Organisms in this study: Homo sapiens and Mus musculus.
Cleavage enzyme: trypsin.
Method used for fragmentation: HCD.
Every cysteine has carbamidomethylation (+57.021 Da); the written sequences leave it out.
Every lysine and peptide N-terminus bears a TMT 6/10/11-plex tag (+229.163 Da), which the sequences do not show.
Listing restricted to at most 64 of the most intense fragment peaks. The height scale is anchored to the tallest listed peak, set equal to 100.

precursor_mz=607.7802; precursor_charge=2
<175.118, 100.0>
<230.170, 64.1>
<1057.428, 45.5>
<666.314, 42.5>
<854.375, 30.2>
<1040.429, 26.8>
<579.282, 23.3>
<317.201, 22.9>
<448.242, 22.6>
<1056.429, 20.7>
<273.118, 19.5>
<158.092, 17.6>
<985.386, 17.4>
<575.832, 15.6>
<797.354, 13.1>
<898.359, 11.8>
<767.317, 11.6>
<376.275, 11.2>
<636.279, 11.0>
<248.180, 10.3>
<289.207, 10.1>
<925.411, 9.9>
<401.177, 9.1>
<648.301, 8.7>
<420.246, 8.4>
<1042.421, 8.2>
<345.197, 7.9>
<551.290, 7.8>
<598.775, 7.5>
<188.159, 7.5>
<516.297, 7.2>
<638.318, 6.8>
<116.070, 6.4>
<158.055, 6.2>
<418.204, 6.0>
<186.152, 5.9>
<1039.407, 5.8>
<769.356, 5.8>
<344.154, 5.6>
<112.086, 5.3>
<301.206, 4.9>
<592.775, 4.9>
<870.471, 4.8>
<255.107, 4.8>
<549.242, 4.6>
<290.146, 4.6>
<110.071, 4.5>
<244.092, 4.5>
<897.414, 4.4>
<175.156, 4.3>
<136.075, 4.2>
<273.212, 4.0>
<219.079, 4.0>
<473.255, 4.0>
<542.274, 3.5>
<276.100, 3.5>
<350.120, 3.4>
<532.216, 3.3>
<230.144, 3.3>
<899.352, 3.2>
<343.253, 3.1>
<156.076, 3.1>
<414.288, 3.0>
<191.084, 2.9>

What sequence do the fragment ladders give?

Precursor m/z 607.7802 at 2+ works out to 1213.546 Da neutral mass.

Beginning at water plus a proton (19.018), read the y ions from the C-terminus:
y1 175.118: +156.100 = R
y2 290.146: +115.028 = D
y ion 418.204: +128.058 = tentatively Q, or A + G, order unknown
y ion 549.242: +131.038 = M
y ion 636.279: +87.037 = S
y ion 767.317: +131.038 = M
y ion 898.359: +131.042 = M
From the last y ion to the intact peptide (MH+): 316.19 = S with the terminal +229.16

b ions: N-terminus first, starting mass one proton (1.007):
b1 317.201: +316.194 = S with the terminal +229.16
b2 448.242: +131.041 = M
b3 579.282: +131.040 = M
b4 666.314: +87.032 = S
b5 797.354: +131.040 = M
b6 854.375: +57.021 = G
b7 925.411: +71.036 = A
b8 1040.429: +115.018 = D
MH+ - H2O - last b ion: 156.11 = R

The peptide in the match is SMMSMGADR, at 1213.546 Da by calculation.

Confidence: 99%
Peak labels:
112.086: immonium R-NH3
158.092: y1-NH3
175.118: y1
191.084: int. MS-CO
219.079: int. MS
230.170: tag ion
244.092: int. GAD
273.118: y2-NH3
276.100: int. SMG
289.207: a1
290.146: y2
317.201: b1
344.154: y3-NH3
350.120: int. MMS
401.177: y4-NH3
418.204: y4
420.246: a2
448.242: b2
532.216: y5-NH3
549.242: y5
551.290: a3
579.282: b3
598.775: p-H2O^2+
636.279: y6
638.318: a4
648.301: b4-H2O
666.314: b4
767.317: y7
769.356: a5
797.354: b5
854.375: b6
897.414: a7
898.359: y8
925.411: b7
1040.429: b8